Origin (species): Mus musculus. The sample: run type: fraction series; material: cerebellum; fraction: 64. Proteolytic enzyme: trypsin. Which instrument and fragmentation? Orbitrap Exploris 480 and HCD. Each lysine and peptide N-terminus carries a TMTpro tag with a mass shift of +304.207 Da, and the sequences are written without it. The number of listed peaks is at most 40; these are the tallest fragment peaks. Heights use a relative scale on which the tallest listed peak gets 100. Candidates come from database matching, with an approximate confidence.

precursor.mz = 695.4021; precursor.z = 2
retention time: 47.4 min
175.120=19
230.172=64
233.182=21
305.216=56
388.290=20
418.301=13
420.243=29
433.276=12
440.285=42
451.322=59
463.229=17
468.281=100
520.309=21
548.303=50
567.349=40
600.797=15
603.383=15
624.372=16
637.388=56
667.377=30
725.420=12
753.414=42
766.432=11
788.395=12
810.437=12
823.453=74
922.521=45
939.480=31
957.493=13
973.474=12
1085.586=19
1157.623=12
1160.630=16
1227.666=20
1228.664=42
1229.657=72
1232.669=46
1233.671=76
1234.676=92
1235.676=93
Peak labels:
b1 468.281
y5 823.453
y1 451.322
y3 637.388
tag ion 305.216
y6 922.521
a1 440.285
b4 753.414
b2 567.349
b6 939.480
b3 624.372
a4 725.420
b5 810.437
y4 766.432
Hits:
1) YVGEGEK - secure
PTMs: only the fixed ones; Molecular formula: C50[13C]14H102N10[15N]4O19; Error: +7.2 ppm; Share of listed intensity explained: 41%; Bond coverage: 6 of 6; Protein: Spastin (Spast, Q9QYY8); Location: 413-419; Organism: Mus musculus; Order not fixed by the main ion series: none